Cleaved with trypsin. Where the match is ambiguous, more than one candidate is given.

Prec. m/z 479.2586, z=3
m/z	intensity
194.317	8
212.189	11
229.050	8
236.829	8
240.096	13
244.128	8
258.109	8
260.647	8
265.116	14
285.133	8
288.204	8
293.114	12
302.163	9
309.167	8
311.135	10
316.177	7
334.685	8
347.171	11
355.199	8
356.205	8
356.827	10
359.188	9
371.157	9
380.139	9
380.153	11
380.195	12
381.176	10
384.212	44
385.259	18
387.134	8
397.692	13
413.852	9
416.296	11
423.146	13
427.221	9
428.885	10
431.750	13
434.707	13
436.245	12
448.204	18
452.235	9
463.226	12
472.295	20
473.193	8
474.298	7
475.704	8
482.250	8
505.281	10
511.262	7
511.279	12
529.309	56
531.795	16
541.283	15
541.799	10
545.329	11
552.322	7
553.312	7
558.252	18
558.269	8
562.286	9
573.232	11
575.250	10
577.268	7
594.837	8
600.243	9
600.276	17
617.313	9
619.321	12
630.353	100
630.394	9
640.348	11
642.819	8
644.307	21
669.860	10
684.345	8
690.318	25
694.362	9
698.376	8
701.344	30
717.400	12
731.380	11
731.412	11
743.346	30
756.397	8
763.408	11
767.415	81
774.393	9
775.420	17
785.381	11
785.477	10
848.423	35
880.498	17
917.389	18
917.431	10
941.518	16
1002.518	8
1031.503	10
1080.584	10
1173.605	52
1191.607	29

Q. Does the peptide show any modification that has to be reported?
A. Modifications to report: none.

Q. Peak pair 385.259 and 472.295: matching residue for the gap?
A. The gap is 87.036, which matches serine (S), residue mass 87.032.

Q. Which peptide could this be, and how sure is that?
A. VQQAELHTGSLPR [99%]

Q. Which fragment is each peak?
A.
355.199 → internal GSLP
380.195 → internal ELH
384.212 → y7++
385.259 → y3+
431.750 → y8-H2O++
472.295 → y4+
505.281 → y9++
529.309 → y5+
531.795 → y10-H2O++
630.353 → y6+
767.415 → y7+
880.498 → y8+
1080.584 → y10+
1191.607 → y11-NH3+

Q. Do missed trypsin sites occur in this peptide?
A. None.

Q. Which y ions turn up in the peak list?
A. y3, y4, y5, y6, y7, y8, y9 and y10.

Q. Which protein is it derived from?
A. Acetyl-CoA carboxylase 1 (ACACA, Q13085), residues 826 to 838.